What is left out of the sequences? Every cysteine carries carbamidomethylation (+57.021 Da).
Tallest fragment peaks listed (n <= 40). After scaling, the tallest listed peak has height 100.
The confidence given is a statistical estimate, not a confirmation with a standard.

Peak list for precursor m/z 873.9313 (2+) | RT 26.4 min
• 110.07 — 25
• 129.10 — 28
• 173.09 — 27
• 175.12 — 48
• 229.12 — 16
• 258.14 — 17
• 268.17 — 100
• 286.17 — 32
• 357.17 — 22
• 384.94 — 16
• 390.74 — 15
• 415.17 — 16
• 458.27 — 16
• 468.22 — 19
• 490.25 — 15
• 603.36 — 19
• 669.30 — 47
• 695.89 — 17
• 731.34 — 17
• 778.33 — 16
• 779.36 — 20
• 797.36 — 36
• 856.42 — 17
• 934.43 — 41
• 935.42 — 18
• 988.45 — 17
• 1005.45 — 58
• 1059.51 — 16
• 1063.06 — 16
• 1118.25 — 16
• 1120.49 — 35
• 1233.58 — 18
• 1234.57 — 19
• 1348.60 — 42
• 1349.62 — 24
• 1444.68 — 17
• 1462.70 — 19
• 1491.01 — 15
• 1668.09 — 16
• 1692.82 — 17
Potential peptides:
#1 ATIIDLDAHQGNGHER, probability 0.99
Chemical formula: C72H115N25O26
Bonds covered: 10 of 15
Neutral mass: 1745.848 Da
Order not fixed by the main ion series: A1-T2, G11-E15
Peak identities: 268.17 is b3-H2O, 1005.45 is y9, 175.12 is y1, 669.30 is y6, 1348.60 is y12, 934.43 is y8, 797.36 is y7, 1120.49 is y10, 286.17 is b3, 173.09 is b2, 110.07 is imm H, 779.36 is y7-H2O, 1234.57 is y11 M+1, 1233.58 is y11, 988.45 is y9-NH3, 1444.68 is y13-NH3, 731.34 is y13^2, 229.12 is ID internal

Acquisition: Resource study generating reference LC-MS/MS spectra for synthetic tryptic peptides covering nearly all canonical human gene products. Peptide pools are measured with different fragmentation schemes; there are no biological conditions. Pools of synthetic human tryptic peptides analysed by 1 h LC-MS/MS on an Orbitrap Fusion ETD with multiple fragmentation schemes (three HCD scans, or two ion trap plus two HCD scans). Recorded for this sample: run type: standard. Fragmentation = HCD. The peptides are synthetic standards.